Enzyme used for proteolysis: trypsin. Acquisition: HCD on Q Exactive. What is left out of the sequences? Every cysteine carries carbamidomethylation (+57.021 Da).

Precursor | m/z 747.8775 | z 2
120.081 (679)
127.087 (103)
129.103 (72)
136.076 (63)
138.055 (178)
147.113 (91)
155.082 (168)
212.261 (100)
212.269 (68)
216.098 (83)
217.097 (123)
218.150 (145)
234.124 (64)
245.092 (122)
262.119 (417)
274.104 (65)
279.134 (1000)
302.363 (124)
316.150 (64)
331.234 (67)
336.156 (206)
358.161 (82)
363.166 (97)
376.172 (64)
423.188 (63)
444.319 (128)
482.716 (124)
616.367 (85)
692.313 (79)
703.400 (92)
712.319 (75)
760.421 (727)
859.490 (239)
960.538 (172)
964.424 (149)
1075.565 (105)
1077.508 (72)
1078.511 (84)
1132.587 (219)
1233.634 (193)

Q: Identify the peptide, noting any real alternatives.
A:
1. FNTGDTVGSGDLLAK	0.99

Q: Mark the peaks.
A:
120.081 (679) immonium F
127.087 (103) ?
129.103 (72) y1-H2O
136.076 (63) ?
138.055 (178) ?
147.113 (91) y1
155.082 (168) ?
212.261 (100) ?
212.269 (68) ?
216.098 (83) int(NT)
217.097 (123) ?
218.150 (145) y2
234.124 (64) a2
245.092 (122) b2-NH3
262.119 (417) b2
274.104 (65) int(TGD)
279.134 (1000) ?
302.363 (124) ?
316.150 (64) int(DTV)
331.234 (67) y3
336.156 (206) ?
358.161 (82) ?
363.166 (97) b3
376.172 (64) ?
423.188 (63) ?
444.319 (128) y4
482.716 (124) ?
616.367 (85) y6
692.313 (79) ?
703.400 (92) y7
712.319 (75) ?
760.421 (727) y8
859.490 (239) y9
960.538 (172) y10
964.424 (149) ?
1075.565 (105) y11
1077.508 (72) ?
1078.511 (84) ?
1132.587 (219) y12
1233.634 (193) y13

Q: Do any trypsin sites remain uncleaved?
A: No missed cleavages.